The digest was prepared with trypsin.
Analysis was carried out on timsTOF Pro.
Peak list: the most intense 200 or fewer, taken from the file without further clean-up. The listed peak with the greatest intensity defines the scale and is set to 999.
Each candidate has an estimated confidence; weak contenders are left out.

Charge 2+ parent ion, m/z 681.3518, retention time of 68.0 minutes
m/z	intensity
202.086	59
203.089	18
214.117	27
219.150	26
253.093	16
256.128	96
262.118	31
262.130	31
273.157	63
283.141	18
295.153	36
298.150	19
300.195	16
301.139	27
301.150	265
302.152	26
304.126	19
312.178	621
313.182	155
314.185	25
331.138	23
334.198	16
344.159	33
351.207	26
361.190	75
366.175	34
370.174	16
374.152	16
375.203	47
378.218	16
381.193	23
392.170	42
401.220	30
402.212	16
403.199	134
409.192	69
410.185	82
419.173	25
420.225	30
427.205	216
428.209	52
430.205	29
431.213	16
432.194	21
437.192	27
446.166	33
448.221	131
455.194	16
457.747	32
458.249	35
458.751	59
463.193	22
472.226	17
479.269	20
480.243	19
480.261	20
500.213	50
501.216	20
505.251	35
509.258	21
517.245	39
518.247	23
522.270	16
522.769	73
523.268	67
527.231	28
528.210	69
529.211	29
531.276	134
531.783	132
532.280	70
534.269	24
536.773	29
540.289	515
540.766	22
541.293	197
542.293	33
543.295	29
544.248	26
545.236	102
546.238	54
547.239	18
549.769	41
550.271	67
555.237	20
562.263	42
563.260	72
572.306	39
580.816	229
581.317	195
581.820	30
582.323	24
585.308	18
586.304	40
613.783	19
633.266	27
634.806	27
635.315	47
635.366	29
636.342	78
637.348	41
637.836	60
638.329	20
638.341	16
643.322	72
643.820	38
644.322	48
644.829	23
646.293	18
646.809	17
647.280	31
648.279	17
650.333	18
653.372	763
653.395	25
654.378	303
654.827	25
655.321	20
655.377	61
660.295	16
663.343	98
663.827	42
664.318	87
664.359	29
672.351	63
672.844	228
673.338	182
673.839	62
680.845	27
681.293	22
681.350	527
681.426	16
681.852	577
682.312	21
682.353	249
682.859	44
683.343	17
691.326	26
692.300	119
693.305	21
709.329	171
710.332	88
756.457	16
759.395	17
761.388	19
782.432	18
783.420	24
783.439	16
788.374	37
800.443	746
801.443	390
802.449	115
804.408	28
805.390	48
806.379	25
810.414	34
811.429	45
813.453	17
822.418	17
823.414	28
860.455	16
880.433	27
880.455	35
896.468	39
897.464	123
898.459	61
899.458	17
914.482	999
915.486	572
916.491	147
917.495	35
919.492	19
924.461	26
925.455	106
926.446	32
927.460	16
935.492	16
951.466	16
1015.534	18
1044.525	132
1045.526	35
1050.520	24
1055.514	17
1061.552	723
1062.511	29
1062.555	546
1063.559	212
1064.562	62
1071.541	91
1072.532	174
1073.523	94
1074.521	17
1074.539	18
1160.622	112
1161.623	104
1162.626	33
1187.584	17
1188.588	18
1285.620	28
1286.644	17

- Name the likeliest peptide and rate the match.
  SNVFNFLLDHR (99%)

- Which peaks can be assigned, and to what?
  - y7, 914.482
- y5, 653.372
- y6, 800.443
- y8, 1061.552
- y2, 312.178
- precursor(2+) isotope, 681.852
- y7 isotope, 915.486
- y8 isotope, 1062.555
- precursor(2+), 681.350
- y4, 540.289
- y6 isotope, 801.443
- y5 isotope, 654.378
- b3, 301.150
- precursor(2+) 2nd isotope, 682.353
- y9(2+), 580.816
- precursor-17(2+), 672.844
- y3, 427.205
- y8 2nd isotope, 1063.559
- y4 isotope, 541.293
- y9(2+) isotope, 581.317
- b6, 709.329
- y2 isotope, 313.182
- y7 2nd isotope, 916.491
- y8(2+), 531.276
- y8-17, 1044.525
- b4, 448.221
- y7-17, 897.464
- b6-17, 692.300
- y6 2nd isotope, 802.449
- y9, 1160.622
- y9 isotope, 1161.623
- b5-17, 545.236
- b6 isotope, 710.332
- y5-17, 636.342
- int NVF, 361.190
- y8-17(2+), 522.769
- y3-18, 409.192
- y8-17(2+) isotope, 523.268
- a3, 273.157
- precursor-18(2+), 672.351
- y8 3rd isotope, 1064.562
- y5 2nd isotope, 655.377
- y10(2+), 637.836
- b2, 202.086
- b5-17 isotope, 546.238
- y3 isotope, 428.209
- b7-17, 805.390
- int NFL, 375.203
- precursor(2+) 3rd isotope, 682.859
- b5, 562.263
- y5-17 isotope, 637.348
- y7-18, 896.468
- y9-17(2+), 572.306
- y2-17, 295.153
- y7 3rd isotope, 917.495
- y8-17 isotope, 1045.526
- y7(2+) isotope, 458.249
- int LDH, 366.175
- y4 2nd isotope, 542.293
- y9 2nd isotope, 1162.626
- y7(2+), 457.747
- int FN, 262.118
- a4, 420.225
- y9(2+) 2nd isotope, 581.820
- b4-18, 430.205
- y5-18, 635.366
- b7-18, 804.408
- int NV, 214.117
- b6-18, 691.326
- b3 isotope, 302.152
- b5-18, 544.248
- y2 2nd isotope, 314.185
- y6-17, 783.420
- y9(2+) 3rd isotope, 582.323
- b9, 1050.520
- a5, 534.269
- b6-17 isotope, 693.305
- b3-18, 283.141
- b10 isotope, 1188.588
- b5-17 2nd isotope, 547.239
- y6-18, 782.432
- b2 isotope, 203.089
- b10, 1187.584
- b7, 822.418
- int DH, 253.093
- y10(2+) isotope, 638.341
- b4-18 isotope, 431.213
- y6-18 isotope, 783.439
- int FNFL, 522.270
- b8, 935.492

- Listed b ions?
  b2, b3, b4, b5, b6, b7, b8, b9 and b10.

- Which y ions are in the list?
  y2, y3, y4, y5, y6, y7, y8, y9 and y10.